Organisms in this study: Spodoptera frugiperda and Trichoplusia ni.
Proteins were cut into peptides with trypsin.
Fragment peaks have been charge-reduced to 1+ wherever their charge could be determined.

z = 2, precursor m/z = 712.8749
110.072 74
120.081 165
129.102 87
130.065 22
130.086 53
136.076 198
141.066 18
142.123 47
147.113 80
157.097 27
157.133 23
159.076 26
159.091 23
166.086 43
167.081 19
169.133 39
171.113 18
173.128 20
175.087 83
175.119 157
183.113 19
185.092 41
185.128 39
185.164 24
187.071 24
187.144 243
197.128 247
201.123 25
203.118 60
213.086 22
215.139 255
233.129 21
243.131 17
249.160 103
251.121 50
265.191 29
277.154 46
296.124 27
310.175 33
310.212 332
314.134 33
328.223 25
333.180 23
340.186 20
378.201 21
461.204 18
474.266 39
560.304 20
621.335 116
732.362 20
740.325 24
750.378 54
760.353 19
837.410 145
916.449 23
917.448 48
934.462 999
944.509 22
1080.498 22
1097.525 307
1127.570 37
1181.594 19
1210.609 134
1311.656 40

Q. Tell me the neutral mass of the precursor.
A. (m/z − 1.00728) × 2 = 1423.735 Da.

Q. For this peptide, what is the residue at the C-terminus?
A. Arginine, i.e. R.

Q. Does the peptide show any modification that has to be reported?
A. The answer is no.

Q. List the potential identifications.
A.
* ITIYPSEFGLER (confidence 99%)

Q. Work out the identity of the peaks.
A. 120.08 imm(F), 136.08 imm(Y), 157.10 internal PS-CO, 167.08 internal PS-H2O, 171.11 internal GL, 175.12 y1, 185.09 internal PS, 187.14 a2, 197.13 b2-H2O, 215.14 b2, 249.16 internal IY-CO, 277.15 internal IY, 296.12 internal PSE-H2O, 310.21 b3-H2O, 314.13 internal PSE, 328.22 b3, 378.20 internal TIY, 461.20 internal PSEF, 474.27 y4, 621.34 y5, 732.36 y6-H2O, 750.38 y6, 837.41 y7, 916.45 y8-H2O, 934.46 y8, 1080.50 y9-NH3, 1097.53 y9, 1210.61 y10, 1311.66 y11

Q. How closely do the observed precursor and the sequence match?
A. Taking 712.8746 as the calculated m/z, the error equals +0.4 ppm.

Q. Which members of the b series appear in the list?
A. b2 and b3.